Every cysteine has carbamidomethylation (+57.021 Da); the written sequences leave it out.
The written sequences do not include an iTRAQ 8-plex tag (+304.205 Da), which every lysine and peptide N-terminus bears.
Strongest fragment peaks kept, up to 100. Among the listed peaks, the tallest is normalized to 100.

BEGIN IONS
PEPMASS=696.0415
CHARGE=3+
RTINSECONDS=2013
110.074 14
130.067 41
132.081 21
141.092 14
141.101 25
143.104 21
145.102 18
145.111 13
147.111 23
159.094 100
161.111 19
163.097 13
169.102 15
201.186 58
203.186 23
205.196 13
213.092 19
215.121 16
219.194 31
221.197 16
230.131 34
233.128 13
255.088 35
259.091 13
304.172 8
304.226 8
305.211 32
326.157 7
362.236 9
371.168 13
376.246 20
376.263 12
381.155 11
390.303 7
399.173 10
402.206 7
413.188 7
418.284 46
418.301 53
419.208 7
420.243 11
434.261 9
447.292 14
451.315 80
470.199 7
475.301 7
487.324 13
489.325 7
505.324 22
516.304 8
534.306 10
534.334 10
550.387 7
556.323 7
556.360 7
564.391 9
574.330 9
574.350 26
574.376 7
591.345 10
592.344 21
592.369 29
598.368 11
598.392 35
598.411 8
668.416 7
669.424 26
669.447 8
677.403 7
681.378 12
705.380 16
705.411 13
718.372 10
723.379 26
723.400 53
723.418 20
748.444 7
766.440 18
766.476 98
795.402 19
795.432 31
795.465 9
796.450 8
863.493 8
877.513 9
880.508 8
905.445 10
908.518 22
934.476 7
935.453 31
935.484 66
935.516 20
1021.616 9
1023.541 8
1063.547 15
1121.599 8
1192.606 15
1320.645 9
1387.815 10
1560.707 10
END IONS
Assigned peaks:
| m/z | ion |
|---|---|
| 451.32 | y1 |
| 598.39 | y2 |
| 669.42 | y3 |
| 766.48 | y4 |
| 418.30 | b1 |
| 505.32 | b2 |
| 592.37 | b3 |
| 723.40 | b4 |
| 935.48 | b6 |
| 1192.61 | b8 |
| 1320.65 | b9 |
| 877.51 | y5-17 |
| 487.32 | b2-18 |
| 574.35 | b3-18 |
| 705.38 | b4-18 |
| 390.30 | a1 |
| 159.09 | immonium W |
| 305.21 | intact tag |
Call: ISSMPDWAQPAFK
Posterior probability: 0.99
Elemental formula: C82[13C]14H148N22[15N]2O25S
Calculated monoisotopic mass: 2085.1179 Da
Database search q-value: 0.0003

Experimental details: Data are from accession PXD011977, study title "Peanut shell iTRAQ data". The sample was obtained from Arachis hypogaea. The sample: run type: fraction series; material: shell; extract: high-pH reversed-phase peptide fraction; itraq channels: mixed treatment conditions. The enzyme used for digestion was trypsin. MS/MS acquired on TripleTOF 5600.